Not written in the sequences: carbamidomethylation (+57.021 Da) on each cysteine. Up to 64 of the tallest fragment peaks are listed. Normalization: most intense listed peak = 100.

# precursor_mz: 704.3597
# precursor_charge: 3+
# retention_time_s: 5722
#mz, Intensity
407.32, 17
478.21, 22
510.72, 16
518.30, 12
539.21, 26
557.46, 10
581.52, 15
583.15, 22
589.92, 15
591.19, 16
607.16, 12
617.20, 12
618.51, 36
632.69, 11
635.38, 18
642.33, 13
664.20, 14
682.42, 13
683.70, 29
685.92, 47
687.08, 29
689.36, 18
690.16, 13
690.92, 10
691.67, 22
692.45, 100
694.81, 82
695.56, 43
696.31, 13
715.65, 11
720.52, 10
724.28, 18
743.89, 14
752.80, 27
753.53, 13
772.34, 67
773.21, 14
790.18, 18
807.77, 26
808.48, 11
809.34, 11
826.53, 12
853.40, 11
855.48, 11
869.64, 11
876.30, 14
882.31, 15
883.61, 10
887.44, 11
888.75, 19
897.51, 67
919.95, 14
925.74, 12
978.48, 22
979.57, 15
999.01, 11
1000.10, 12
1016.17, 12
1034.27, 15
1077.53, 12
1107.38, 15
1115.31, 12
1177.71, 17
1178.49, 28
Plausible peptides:
* IWCFGPDGTGPNILTDITK[+6.0201]: 99%
Modifications: a heavy SILAC label on K19
Chemical formula: C89[13C]6H145N23O29S
Calculated mass: 2110.0501 Da
Error: +3.4 ppm
Share of listed intensity explained: 18%
Bonds covered: 9 of 18
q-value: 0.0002
Precursor neutral mass: 2110.057 Da
Matched peaks: y5 at 583.15 | y6 at 696.31 | y9^2 at 510.72 | y10 at 1077.53 | y11^2 at 589.92 | y12^2 at 618.51 | y16^2 at 826.53 | b4 at 607.16 | b5 at 664.20 | b7 at 876.30 | y17-H2O^2 at 897.51

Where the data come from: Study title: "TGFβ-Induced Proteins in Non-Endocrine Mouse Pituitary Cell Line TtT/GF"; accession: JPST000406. Origin (species): Mus musculus. The digesting enzyme was trypsin. Instrument for these spectra: LTQ Orbitrap. Expect fragment mass errors of up to 0.5 m/z.